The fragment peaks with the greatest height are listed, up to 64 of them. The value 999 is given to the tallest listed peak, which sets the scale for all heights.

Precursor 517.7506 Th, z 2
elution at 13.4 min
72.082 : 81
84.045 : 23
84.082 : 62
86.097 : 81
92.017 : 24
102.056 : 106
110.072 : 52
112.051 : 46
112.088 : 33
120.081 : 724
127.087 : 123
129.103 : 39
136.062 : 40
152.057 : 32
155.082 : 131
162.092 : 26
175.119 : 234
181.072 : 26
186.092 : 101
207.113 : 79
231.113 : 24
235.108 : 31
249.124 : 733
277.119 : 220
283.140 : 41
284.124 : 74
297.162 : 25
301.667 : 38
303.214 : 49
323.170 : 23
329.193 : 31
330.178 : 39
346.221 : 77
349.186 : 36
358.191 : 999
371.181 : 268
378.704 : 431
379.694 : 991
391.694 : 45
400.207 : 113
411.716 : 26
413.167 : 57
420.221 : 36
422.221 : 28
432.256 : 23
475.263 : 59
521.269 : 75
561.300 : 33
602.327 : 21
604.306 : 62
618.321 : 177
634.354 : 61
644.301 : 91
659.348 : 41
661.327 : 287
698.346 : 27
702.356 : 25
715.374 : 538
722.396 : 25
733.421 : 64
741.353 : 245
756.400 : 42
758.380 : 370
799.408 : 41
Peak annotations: 175.119 y1, 346.221 y2, 475.263 y3, 604.306 y4, 661.327 y5, 758.380 y6, 379.694 y6 2+, 277.119 b2, 329.193 y2-NH3, 644.301 y5-NH3, 741.353 y6-NH3, 371.181 y6-NH3 2+, 249.124 a2, 127.087 int PG-CO, 155.082 int PG, 284.124 int EPG, 413.167 int EPGE, 84.045 imm(E-H2O), 102.056 imm(E), 112.088 imm(R-NH3), 120.081 imm(F)
First choice: FEPGEEK[+43.0058]R
Est. probability: 90%
Monoisotopic mass: 1033.4829 Da
Bonds covered: 6 of 7
Protein's organism: Candidatus Nitrospira
Residues whose order the peaks leave open: F1-E2

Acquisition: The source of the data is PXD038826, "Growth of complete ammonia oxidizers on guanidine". Sample from Candidatus Nitrospira inopinata. Digestion: trypsin. How were the spectra acquired? On Q Exactive HF, using HCD.